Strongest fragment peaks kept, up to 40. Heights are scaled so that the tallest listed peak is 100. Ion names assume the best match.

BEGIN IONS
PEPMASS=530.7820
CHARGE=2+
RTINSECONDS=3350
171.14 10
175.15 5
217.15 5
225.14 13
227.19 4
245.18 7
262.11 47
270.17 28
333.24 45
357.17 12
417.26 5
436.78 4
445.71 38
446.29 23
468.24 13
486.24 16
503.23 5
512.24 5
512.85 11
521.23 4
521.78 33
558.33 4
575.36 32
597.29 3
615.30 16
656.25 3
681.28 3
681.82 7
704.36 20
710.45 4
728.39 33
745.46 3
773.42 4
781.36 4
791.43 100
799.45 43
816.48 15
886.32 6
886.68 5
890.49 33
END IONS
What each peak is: y1 at 175.15; y2 at 262.11; y3 at 333.24; y4 at 446.29; y5 at 575.36; y6 at 704.36; y7 at 791.43; y8 at 890.49; y8^2+ at 445.71; b2 at 171.14; b3 at 270.17; b4 at 357.17; b5 at 486.24; b6 at 615.30; b7 at 728.39; b8 at 799.45; b9 at 886.32; y2-NH3 at 245.18; y5-NH3 at 558.33; y7-H2O at 773.42; y8-H2O^2+ at 436.78; b5-H2O at 468.24; b6-H2O at 597.29; b7-H2O at 710.45; b8-H2O at 781.36; p-H2O^2+ at 521.78
Leading candidate: GLVSEEIASR [99%]
PTMs: none; Precursor error: -6.2 ppm; Matched intensity: 87%; Taxon: Prymnesium parvum; Observed mass: 1059.549 Da; Order taken from the database: G1-L2

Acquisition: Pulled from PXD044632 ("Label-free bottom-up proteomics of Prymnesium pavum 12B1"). Sample organism: Prymnesium parvum. Experimental condition: strain: 12B1; material: lyophilized cell pellet; extract: tryptic peptides (urea/SDS lysate). Protein digestion was performed with trypsin. Fragment spectra were generated by CID and measured on Orbitrap Fusion. Low-resolution MS/MS; allow 0.5 m/z on fragment masses.